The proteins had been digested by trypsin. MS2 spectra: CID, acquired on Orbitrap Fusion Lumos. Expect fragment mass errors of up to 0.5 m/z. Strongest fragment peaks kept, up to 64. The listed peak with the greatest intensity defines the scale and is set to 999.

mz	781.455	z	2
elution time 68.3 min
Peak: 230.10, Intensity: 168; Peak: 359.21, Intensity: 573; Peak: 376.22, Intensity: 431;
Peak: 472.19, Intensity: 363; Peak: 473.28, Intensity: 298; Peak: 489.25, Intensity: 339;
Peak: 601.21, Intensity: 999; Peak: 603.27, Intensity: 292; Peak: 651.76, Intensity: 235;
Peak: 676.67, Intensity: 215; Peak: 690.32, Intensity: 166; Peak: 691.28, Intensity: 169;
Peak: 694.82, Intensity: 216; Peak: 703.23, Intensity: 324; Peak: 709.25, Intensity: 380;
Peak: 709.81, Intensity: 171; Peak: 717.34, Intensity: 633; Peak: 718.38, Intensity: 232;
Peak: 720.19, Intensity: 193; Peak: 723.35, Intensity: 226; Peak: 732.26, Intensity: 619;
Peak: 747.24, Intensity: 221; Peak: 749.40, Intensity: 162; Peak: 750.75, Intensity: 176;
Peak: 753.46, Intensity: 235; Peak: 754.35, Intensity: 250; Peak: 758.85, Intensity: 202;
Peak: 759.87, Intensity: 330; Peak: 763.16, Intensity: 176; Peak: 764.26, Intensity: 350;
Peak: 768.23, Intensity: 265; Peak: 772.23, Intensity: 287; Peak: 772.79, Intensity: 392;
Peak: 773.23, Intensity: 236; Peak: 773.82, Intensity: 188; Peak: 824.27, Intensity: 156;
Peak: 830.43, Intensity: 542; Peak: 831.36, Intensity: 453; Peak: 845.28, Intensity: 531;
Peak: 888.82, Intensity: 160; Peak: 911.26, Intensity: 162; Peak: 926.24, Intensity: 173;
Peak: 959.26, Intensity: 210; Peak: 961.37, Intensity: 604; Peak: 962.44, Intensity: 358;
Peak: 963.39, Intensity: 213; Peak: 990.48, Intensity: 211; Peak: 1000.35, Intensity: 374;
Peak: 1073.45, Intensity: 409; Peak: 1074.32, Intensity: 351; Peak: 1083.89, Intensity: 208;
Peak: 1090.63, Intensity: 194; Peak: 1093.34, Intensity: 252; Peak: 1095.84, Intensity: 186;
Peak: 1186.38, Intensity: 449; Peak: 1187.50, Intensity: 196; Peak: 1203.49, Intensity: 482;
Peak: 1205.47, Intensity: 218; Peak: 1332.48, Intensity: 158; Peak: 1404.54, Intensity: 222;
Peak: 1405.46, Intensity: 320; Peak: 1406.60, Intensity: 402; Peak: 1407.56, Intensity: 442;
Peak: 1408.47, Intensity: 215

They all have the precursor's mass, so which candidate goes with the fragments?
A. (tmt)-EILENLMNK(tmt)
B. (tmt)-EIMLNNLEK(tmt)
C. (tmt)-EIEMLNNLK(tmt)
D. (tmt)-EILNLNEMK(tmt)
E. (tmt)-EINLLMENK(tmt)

C fits best.

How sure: 99%
Peak labels:
b3 601.21
y4 717.34
b4 732.26
y6 961.37
b1 or y4++ 359.21
y5 830.43
b5 845.28
y8 1203.49
b8 1186.38
y1 376.22
b7 1073.45
b2 472.19
y6 isotope 962.44
b7 isotope 1074.32
y2 489.25
y3 603.27
precursor-H2O++ 772.23
y4 isotope 718.38
b6 959.26
b8 isotope 1187.50
y7 1090.63